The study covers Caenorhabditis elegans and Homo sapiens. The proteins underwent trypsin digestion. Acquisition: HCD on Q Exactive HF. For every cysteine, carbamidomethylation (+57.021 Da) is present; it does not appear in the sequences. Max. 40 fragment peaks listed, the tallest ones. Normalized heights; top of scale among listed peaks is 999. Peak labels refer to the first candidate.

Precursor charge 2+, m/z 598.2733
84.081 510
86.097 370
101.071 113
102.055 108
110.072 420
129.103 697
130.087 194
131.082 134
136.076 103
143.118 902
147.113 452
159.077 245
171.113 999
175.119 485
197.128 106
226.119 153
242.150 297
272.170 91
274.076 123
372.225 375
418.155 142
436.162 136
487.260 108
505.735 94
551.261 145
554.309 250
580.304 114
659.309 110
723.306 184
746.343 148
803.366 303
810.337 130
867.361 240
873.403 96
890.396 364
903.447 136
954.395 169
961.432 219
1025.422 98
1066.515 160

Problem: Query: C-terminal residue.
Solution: Arginine, R.

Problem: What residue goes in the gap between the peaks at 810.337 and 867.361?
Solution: The gap amounts to 57.024; the matching residue is glycine (G) at residue mass 57.021.

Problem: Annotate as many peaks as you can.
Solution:
- 175.12: y1
- 551.26: y4
- 723.31: y6
- 810.34: y7
- 867.36: y8
- 954.40: y9
- 1025.42: y10
- 171.11: b2
- 242.15: b3
- 487.26: y4-CH4SO
- 659.31: y6-CH4SO
- 746.34: y7-CH4SO
- 803.37: y8-CH4SO
- 890.40: y9-CH4SO
- 961.43: y10-CH4SO
- 143.12: a2
- 86.10: immonium L/I
- 101.07: immonium Q

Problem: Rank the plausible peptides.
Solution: GLASGSGDQTM[+15.9949]R
How sure: 99%

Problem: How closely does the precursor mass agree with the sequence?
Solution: Using the theoretical m/z of 598.2722, one obtains an error of +1.8 ppm.

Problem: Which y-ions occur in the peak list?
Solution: y1, y4, y6, y7, y8, y9 and y10.

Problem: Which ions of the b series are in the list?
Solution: b2 and b3.